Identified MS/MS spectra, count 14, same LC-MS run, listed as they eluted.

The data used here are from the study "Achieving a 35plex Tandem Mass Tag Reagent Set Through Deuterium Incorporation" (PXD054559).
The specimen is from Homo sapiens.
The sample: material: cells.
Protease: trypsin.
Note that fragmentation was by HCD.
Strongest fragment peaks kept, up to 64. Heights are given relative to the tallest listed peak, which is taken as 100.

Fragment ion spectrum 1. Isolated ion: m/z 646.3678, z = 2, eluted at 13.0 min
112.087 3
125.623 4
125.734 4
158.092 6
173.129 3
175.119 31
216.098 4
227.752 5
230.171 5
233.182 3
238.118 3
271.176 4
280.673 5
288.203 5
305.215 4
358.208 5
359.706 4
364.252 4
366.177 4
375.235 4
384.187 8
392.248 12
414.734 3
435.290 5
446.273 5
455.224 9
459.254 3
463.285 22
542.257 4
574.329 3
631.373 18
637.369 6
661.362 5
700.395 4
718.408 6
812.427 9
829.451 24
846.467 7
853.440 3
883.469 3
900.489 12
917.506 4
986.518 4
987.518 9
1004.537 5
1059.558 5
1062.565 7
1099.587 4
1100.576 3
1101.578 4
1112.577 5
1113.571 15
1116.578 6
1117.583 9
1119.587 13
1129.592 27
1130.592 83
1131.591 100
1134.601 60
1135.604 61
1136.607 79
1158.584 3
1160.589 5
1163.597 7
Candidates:
1. [+304.2071]-SAPASQASLR (confidence 0.99)
Fragment annotation:
- y(1), 175.119
- y(2), 288.203
- y(3), 375.235
- y(4), 446.273
- y(5), 574.329
- y(6), 661.362
- y(8), 829.451
- y(9), 900.489
- b(1), 392.248
- b(2), 463.285
- b(4), 631.373
- b(5), 718.408
- b(6), 846.467
- b(7), 917.506
- b(8), 1004.537
- y(1)-NH3, 158.092
- y(2)-NH3, 271.176
- y(3)-NH3, 358.208
- y(8)-NH3, 812.427
- y(9)-NH3, 883.469
- b(5)-H2O, 700.395
- b(8)-H2O, 986.518
- a(1), 364.252
- a(2), 435.290
- precursor-H2O++, 637.369
- internal-PASQ, 384.187
- internal-PASQA, 455.224
- internal-PASQAS, 542.257
- imm. R-NH3, 112.087
- cleaved tag, 305.215

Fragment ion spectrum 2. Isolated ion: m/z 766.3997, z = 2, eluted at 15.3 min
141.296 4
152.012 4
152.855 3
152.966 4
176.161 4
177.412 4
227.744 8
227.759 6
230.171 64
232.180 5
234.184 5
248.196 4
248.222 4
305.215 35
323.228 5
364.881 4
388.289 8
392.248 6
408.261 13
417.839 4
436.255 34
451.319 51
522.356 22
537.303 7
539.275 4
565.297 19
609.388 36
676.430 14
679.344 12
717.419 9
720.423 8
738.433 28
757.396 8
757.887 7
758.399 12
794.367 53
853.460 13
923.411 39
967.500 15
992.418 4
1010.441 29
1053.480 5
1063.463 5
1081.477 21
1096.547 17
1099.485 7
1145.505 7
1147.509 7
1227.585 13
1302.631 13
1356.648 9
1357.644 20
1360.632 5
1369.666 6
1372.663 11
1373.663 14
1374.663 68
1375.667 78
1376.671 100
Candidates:
1. [+304.2071]-MENDESAK[+304.2071] (confidence 0.99)
Fragment annotation:
- y(1), 451.319
- y(2), 522.356
- y(3), 609.388
- y(4), 738.433
- y(5), 853.460
- y(6), 967.500
- y(7), 1096.547
- b(1), 436.255
- b(2), 565.297
- b(3), 679.344
- b(4), 794.367
- b(5), 923.411
- b(6), 1010.441
- b(7), 1081.477
- y(4)-H2O, 720.423
- b(7)-H2O, 1063.463
- a(1), 408.261
- a(2), 537.303
- a(7), 1053.480
- precursor-H2O++, 757.396
- precursor-NH3++, 757.887
- cleaved tag, 305.215

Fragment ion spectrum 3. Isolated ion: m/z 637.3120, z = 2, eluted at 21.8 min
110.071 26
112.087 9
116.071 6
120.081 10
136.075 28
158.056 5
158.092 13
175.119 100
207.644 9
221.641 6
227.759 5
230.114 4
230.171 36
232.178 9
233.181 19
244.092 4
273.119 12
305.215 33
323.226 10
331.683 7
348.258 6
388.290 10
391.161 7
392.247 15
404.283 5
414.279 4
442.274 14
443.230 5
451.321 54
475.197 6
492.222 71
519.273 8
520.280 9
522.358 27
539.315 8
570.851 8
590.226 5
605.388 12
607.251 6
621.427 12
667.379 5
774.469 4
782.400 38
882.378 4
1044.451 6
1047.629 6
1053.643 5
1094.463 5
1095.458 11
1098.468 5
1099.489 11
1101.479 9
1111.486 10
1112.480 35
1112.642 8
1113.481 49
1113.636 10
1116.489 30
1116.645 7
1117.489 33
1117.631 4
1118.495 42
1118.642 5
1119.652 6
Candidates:
1. [+304.2071]-SFQDMADR (confidence 0.99)
Fragment annotation:
- y(1), 175.119
- y(4), 492.222
- y(5), 607.251
- y(7), 882.378
- b(1), 392.247
- b(2), 539.315
- b(3), 667.379
- b(4), 782.400
- y(1)-NH3, 158.092
- y(2)-NH3, 273.119
- y(4)-NH3, 475.197
- y(5)-NH3, 590.226
- internal-FQD, 391.161
- imm. R-NH3, 112.087
- imm. F, 120.081
- cleaved tag, 305.215

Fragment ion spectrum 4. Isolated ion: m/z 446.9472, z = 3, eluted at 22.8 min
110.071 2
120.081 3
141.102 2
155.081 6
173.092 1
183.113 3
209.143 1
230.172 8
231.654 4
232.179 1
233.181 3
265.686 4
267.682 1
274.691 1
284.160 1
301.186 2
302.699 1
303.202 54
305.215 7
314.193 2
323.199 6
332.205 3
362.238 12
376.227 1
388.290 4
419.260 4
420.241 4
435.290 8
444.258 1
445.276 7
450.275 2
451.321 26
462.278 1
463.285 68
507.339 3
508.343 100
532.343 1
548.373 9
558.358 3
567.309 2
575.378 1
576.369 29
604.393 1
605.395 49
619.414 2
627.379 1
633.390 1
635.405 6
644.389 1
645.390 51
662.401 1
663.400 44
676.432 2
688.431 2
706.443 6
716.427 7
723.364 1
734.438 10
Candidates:
1. [+304.2071]-GTISAPGK[+304.2071] (confidence 0.99)
Fragment annotation:
- y(1), 451.321
- y(2), 508.343
- y(3), 605.395
- y(3)++, 303.202
- y(4), 676.432
- b(1), 362.238
- b(2), 463.285
- b(3), 576.369
- b(4), 663.400
- b(5), 734.438
- b(2)-H2O, 445.276
- b(3)-H2O, 558.358
- b(4)-H2O, 645.390
- b(5)-H2O, 716.427
- a(2), 435.290
- a(3), 548.373
- a(4), 635.405
- a(5), 706.443
- internal-PG, 155.081
- cleaved tag, 305.215

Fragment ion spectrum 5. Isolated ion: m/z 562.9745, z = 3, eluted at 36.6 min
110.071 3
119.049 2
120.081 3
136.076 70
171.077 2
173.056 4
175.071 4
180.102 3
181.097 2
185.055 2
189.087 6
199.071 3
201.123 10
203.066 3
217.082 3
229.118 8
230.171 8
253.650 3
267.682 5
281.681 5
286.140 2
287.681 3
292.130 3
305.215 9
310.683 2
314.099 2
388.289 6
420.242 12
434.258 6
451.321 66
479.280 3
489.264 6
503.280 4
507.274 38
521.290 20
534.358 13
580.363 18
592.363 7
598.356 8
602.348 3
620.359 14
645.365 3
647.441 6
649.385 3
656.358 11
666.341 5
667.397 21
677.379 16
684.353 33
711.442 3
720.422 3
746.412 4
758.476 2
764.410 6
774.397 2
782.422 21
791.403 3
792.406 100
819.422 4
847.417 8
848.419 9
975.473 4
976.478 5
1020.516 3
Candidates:
1. [+304.2071]-DSLGDIDSEK[+304.2071] (confidence 0.99)
Fragment annotation:
- y(1), 451.321
- y(2), 580.363
- y(3), 667.397
- y(4), 782.422
- b(1), 420.242
- b(2), 507.274
- b(3), 620.359
- b(4), 677.379
- b(5), 792.406
- b(7), 1020.516
- y(2)-H2O++, 281.681
- y(3)-H2O, 649.385
- y(4)-H2O, 764.410
- b(2)-H2O, 489.264
- b(3)-H2O, 602.348
- b(5)-H2O, 774.397
- a(2), 479.280
- a(3), 592.363
- internal-GD, 173.056
- internal-DS-CO, 175.071
- internal-DS-H2O, 185.055
- internal-SE-CO, 189.087
- internal-SE-H2O, 199.071
- internal-SL, 201.123
- internal-DS, 203.066
- internal-SE, 217.082
- internal-DI, 229.118
- internal-LGD, 286.140
- cleaved tag, 305.215

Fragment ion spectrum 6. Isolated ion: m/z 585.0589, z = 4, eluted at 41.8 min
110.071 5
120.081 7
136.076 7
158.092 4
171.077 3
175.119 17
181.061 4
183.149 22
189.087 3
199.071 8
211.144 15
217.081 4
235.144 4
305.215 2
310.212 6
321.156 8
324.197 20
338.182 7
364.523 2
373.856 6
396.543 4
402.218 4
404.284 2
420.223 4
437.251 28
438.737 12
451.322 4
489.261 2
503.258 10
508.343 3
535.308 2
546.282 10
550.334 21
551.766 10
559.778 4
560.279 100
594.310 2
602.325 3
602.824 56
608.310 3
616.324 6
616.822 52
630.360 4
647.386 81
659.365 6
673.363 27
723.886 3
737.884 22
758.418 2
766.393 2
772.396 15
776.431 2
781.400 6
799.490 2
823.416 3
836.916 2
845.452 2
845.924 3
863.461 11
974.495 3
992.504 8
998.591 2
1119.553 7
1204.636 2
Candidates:
1. [+304.2071]-YRHDENILESEPIVYR (confidence 0.99)
Fragment annotation:
- y(1), 175.119
- y(2), 338.182
- y(3), 437.251
- y(4), 550.334
- y(5), 647.386
- y(5)++, 324.197
- y(6), 776.431
- y(7), 863.461
- y(8), 992.504
- b(4)++, 438.737
- b(5)++, 503.258
- b(6), 1119.553
- b(6)++, 560.279
- b(6)+++, 373.856
- b(7)++, 616.822
- b(8)++, 673.363
- b(9)++, 737.884
- b(10)++, 781.400
- b(11)++, 845.924
- y(1)-NH3, 158.092
- y(2)-NH3, 321.156
- y(3)-NH3, 420.223
- y(5)-NH3, 630.360
- y(6)-H2O, 758.418
- y(7)-H2O, 845.452
- y(8)-H2O, 974.495
- b(6)-NH3++, 551.766
- b(7)-NH3++, 608.310
- b(10)-H2O++, 772.396
- b(11)-H2O++, 836.916
- internal-PI-CO, 183.149
- internal-ES-CO, 189.087
- internal-ES-H2O, 199.071
- internal-PI, 211.144
- internal-ES, 217.081
- internal-PIV, 310.212
- imm. H, 110.071
- imm. Y, 136.076
- cleaved tag, 305.215

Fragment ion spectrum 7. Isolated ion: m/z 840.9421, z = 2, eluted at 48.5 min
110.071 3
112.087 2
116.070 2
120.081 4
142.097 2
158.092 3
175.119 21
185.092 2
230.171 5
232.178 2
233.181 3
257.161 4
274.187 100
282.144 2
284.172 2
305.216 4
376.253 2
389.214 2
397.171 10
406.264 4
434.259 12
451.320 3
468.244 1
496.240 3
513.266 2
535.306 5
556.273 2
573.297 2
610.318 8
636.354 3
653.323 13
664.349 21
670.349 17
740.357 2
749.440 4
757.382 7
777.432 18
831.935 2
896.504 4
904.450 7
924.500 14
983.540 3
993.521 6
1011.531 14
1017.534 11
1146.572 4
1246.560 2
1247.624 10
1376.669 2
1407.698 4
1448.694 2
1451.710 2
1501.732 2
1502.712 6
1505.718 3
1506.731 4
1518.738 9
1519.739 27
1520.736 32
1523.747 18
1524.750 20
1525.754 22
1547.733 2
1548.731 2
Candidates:
1. [+304.2071]-ETELFSPPSDVR (confidence 0.99)
Fragment annotation:
- y(1), 175.119
- y(2), 274.187
- y(3), 389.214
- y(5), 573.297
- y(6), 670.349
- y(7), 757.382
- y(8), 904.450
- y(9), 1017.534
- y(10), 1146.572
- y(11), 1247.624
- b(1), 434.259
- b(2), 535.306
- b(3), 664.349
- b(4), 777.432
- b(5), 924.500
- b(6), 1011.531
- b(10), 1407.698
- y(1)-NH3, 158.092
- y(2)-NH3, 257.161
- y(5)-NH3, 556.273
- y(6)-NH3, 653.323
- y(7)-NH3, 740.357
- b(6)-H2O, 993.521
- a(1), 406.264
- a(3), 636.354
- a(4), 749.440
- a(5), 896.504
- a(6), 983.540
- precursor-H2O++, 831.935
- internal-SP, 185.092
- internal-SPP, 282.144
- internal-PPSD, 397.171
- internal-PPSDV, 496.240
- imm. R-NH3, 112.087
- imm. F, 120.081
- cleaved tag, 305.216

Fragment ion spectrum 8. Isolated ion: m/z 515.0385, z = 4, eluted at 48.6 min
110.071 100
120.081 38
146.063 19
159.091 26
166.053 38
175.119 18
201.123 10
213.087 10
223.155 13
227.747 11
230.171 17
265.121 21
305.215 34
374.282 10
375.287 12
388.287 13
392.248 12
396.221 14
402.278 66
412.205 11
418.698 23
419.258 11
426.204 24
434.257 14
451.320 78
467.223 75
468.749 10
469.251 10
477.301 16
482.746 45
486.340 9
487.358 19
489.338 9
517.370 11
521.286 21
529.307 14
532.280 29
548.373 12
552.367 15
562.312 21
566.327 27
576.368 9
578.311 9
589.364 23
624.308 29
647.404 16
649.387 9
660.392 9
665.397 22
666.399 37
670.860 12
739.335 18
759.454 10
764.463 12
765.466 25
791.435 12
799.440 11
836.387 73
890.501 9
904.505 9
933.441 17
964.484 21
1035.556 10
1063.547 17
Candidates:
1. [+42.0106]-MMGHRPVLVLSQNTK[+304.2071] (confidence 0.90)
Fragment annotation:
- y(1), 451.320
- y(2), 552.367
- b(7)++, 426.204
- b(8), 964.484
- b(8)++, 482.746
- b(9), 1063.547
- b(9)++, 532.280
- y(3)-NH3, 649.387
- a(1), 146.063
- a(9), 1035.556
- imm. H, 110.071
- cleaved tag, 305.215

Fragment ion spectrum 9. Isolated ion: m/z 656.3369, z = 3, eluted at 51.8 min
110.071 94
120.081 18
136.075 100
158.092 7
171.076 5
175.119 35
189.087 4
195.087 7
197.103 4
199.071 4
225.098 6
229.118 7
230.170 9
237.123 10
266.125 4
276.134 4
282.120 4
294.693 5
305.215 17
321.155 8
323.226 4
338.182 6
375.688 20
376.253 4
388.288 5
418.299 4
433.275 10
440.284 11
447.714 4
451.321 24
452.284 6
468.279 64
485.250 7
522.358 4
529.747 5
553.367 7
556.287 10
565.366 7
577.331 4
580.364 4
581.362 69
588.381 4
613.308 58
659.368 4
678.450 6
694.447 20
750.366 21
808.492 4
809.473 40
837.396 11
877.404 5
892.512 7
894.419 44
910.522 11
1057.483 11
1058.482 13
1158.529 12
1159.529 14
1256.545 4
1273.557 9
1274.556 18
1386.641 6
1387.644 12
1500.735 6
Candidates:
1. [+304.2071]-YIIDTYGSHGAFYR (confidence 0.99)
Fragment annotation:
- y(1), 175.119
- y(2), 338.182
- y(3), 485.250
- y(4), 556.287
- y(5), 613.308
- y(6), 750.366
- y(6)++, 375.688
- y(7), 837.396
- y(8), 894.419
- y(8)++, 447.714
- y(9), 1057.483
- y(10), 1158.529
- y(11), 1273.557
- y(12), 1386.641
- b(1), 468.279
- b(2), 581.362
- b(3), 694.447
- b(4), 809.473
- b(5), 910.522
- y(1)-NH3, 158.092
- y(2)-NH3, 321.155
- b(5)-H2O, 892.512
- a(1), 440.284
- a(2), 553.367
- internal-HG, 195.087
- internal-SH-CO, 197.103
- internal-SH, 225.098
- internal-ID, 229.118
- internal-HGA, 266.125
- internal-GAF, 276.134
- internal-GSH, 282.120
- imm. H, 110.071
- imm. F, 120.081
- imm. Y, 136.075
- cleaved tag, 305.215
- y(9) isotope, 1058.482
- y(10) isotope, 1159.529

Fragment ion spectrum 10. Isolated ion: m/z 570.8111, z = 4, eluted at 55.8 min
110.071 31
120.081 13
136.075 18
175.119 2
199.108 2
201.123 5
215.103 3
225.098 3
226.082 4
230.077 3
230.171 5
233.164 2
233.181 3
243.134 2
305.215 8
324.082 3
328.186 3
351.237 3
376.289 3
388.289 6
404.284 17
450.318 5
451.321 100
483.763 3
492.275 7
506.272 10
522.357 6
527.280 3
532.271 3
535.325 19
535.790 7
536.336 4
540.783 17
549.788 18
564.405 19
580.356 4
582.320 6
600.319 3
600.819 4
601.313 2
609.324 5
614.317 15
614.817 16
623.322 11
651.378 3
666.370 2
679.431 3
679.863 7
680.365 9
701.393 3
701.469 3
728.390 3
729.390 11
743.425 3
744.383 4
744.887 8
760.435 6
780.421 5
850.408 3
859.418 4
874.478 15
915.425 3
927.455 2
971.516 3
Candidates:
1. [+304.2071]-VMPQNHSFLENDLK[+304.2071] (confidence 0.99)
Fragment annotation:
- y(1), 451.321
- y(2), 564.405
- y(3), 679.431
- b(1), 404.284
- b(2), 535.325
- b(4), 760.435
- b(5), 874.478
- b(6)++, 506.272
- b(7)++, 549.788
- b(8)++, 623.322
- b(9)++, 679.863
- b(10)++, 744.383
- b(7)-H2O++, 540.783
- b(8)-H2O++, 614.317
- b(12)-NH3++, 850.408
- a(1), 376.289
- internal-HS, 225.098
- internal-ND, 230.077
- internal-LE, 243.134
- imm. H, 110.071
- imm. F, 120.081
- cleaved tag, 305.215
- b(8)-H2O++ isotope, 614.817
- b(9)++ isotope, 680.365

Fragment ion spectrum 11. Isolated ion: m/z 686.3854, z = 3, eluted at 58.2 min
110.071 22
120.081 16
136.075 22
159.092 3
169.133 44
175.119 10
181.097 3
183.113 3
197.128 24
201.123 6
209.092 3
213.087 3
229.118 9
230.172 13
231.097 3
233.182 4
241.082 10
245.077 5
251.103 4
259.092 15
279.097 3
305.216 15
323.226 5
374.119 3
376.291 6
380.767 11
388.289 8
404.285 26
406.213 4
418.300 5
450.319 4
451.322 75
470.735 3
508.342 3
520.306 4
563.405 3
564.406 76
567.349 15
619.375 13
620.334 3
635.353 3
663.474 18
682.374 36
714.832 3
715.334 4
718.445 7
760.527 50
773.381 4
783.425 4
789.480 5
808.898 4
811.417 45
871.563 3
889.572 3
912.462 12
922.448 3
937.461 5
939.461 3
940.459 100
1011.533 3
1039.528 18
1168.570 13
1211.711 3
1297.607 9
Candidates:
1. [+304.2071]-VYDEEVEEPVLK[+304.2071] (confidence 0.99)
Fragment annotation:
- y(1), 451.322
- y(2), 564.406
- y(3), 663.474
- y(4), 760.527
- y(4)++, 380.767
- y(5), 889.572
- b(1), 404.285
- b(2), 567.349
- b(3), 682.374
- b(4), 811.417
- b(5), 940.459
- b(6), 1039.528
- b(7), 1168.570
- b(8), 1297.607
- y(5)-H2O, 871.563
- b(5)-H2O, 922.448
- a(1), 376.291
- a(4), 783.425
- a(5), 912.462
- a(6), 1011.533
- internal-PV-CO, 169.133
- internal-PV, 197.128
- internal-EV-CO, 201.123
- internal-EV, 229.118
- internal-EE-CO, 231.097
- internal-EE-H2O, 241.082
- internal-DE, 245.077
- internal-YD-CO, 251.103
- internal-EE, 259.092
- internal-YD, 279.097
- internal-DEE, 374.119
- imm. Y, 136.075
- cleaved tag, 305.216

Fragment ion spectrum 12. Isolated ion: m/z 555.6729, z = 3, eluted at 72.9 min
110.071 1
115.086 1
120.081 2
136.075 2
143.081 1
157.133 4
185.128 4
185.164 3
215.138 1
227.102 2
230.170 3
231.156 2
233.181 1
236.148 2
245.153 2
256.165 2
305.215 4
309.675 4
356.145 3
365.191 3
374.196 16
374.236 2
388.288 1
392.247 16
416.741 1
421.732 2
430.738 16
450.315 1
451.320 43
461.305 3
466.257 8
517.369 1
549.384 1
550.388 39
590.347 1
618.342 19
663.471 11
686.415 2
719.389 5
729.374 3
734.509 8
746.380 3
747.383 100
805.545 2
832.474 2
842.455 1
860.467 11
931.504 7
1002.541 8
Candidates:
1. [+304.2071]-SPEELAALVK[+304.2071] (confidence 0.99)
Fragment annotation:
- y(1), 451.320
- y(2), 550.388
- y(3), 663.471
- y(4), 734.509
- y(5), 805.545
- b(1), 392.247
- b(3), 618.342
- b(4), 747.383
- b(5), 860.467
- b(6), 931.504
- b(7), 1002.541
- b(4)-H2O, 729.374
- b(5)-H2O, 842.455
- a(2), 461.305
- a(3), 590.347
- a(4), 719.389
- a(5), 832.474
- internal-AA-CO, 115.086
- internal-AA, 143.081
- internal-LA-CO, 157.133
- internal-LA, 185.128
- internal-PE, 227.102
- internal-LAA, 256.165
- internal-PEE, 356.145
- cleaved tag, 305.215

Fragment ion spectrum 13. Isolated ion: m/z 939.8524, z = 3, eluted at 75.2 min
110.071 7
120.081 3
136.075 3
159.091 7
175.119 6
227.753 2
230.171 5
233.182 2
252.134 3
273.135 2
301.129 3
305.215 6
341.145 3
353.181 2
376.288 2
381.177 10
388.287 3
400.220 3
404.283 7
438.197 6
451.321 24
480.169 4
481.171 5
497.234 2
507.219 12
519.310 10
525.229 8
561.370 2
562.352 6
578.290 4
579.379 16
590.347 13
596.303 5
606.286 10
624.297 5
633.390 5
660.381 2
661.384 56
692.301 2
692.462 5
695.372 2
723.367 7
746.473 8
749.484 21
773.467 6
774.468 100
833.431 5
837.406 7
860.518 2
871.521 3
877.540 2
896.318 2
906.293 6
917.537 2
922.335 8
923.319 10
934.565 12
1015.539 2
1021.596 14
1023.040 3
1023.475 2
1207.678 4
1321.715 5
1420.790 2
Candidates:
1. [+304.2071]-VDAALPPGEGSVVNWSGQGLQK[+304.2071] (confidence 0.99)
Fragment annotation:
- y(1), 451.321
- y(2), 579.379
- y(3), 692.462
- y(4), 749.484
- y(5), 877.540
- y(6), 934.565
- y(7), 1021.596
- y(8), 1207.678
- y(9), 1321.715
- y(10), 1420.790
- b(1), 404.283
- b(2), 519.310
- b(3), 590.347
- b(4), 661.384
- b(5), 774.468
- b(6), 871.521
- y(2)-H2O, 561.370
- y(5)-NH3, 860.518
- y(6)-NH3, 917.537
- a(1), 376.288
- a(3), 562.352
- a(4), 633.390
- a(5), 746.473
- internal-PPG, 252.134
- internal-NW-CO, 273.135
- internal-NW, 301.129
- internal-PGEG, 341.145
- internal-PPGE, 381.177
- internal-SVVN, 400.220
- internal-PPGEG, 438.197
- internal-PPGEGS, 525.229
- imm. W, 159.091
- cleaved tag, 305.215

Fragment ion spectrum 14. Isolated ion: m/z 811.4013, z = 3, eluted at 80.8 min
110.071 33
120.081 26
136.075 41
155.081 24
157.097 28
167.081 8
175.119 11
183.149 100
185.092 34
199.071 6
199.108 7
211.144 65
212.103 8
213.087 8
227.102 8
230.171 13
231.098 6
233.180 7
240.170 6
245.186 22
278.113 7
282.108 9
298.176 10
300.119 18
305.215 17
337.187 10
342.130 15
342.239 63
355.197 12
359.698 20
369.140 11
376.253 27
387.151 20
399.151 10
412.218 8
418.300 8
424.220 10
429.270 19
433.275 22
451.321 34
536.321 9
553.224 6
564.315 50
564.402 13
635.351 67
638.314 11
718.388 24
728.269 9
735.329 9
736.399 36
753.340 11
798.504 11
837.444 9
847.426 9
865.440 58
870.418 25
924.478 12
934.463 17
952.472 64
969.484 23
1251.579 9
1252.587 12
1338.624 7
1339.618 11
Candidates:
1. [+304.2071]-AGMATESPSDSPEDGPGLSPLL (confidence 0.99)
Fragment annotation:
- y(2), 245.186
- y(3), 342.239
- y(4), 429.270
- b(1), 376.253
- b(2), 433.275
- b(3), 564.315
- b(4), 635.351
- b(5), 736.399
- b(6), 865.440
- b(7), 952.472
- b(10), 1251.579
- b(11), 1338.624
- b(5)-H2O, 718.388
- b(6)-H2O, 847.426
- b(7)-H2O, 934.463
- a(3), 536.321
- a(6), 837.444
- a(7), 924.478
- internal-GPG, 212.103
- internal-PSD-H2O, 282.108
- internal-LSP, 298.176
- internal-PSD, 300.119
- internal-PED, 342.130
- internal-PGLS, 355.197
- internal-SPSD, 387.151
- internal-PEDG, 399.151
- internal-PEDGPG, 553.224
- cleaved tag, 305.215
- b(10) isotope, 1252.587
- b(11) isotope, 1339.618